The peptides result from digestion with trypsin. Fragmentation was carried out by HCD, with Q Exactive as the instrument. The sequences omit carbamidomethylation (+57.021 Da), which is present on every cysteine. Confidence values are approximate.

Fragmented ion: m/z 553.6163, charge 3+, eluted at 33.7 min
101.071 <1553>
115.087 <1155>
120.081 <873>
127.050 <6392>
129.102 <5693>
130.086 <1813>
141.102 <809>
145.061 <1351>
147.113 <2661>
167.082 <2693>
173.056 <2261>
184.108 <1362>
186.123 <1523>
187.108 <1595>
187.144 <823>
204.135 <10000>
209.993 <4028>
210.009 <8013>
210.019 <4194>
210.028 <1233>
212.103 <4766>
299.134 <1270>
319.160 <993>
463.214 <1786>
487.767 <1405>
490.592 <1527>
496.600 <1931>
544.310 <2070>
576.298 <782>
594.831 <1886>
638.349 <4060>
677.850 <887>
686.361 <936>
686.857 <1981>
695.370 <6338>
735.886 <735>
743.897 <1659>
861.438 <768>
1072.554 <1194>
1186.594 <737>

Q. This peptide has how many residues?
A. Residue count: 16.

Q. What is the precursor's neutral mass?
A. 1657.827 Da, obtained as 3 × (m/z − 1.00728).

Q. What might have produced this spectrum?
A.
* GDPNSTIIRELGSDGK	high

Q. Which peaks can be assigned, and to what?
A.
y1-18	129.10
y1-17	130.09
a2	145.06
y1	147.11
b2	173.06
internal PN-28	184.11
y2-18	186.12
y2-17	187.11
y2	204.14
internal PN	212.10
internal PNS	299.13
y3	319.16
y5	463.21
y9(2+)	487.77
y10(2+)	544.31
y6	576.30
y11(2+)	594.83
y12(2+)	638.35
y13-18(2+)	686.36
y13-17(2+)	686.86
y13(2+)	695.37
y14(2+)	743.90
y8	861.44

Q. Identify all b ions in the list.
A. b2.

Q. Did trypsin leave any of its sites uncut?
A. After R9; 1 in total.

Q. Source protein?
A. FABP domain-containing protein (A0A1I8IW94), residues 288 to 303 (other genes whose proteins hold it: 1).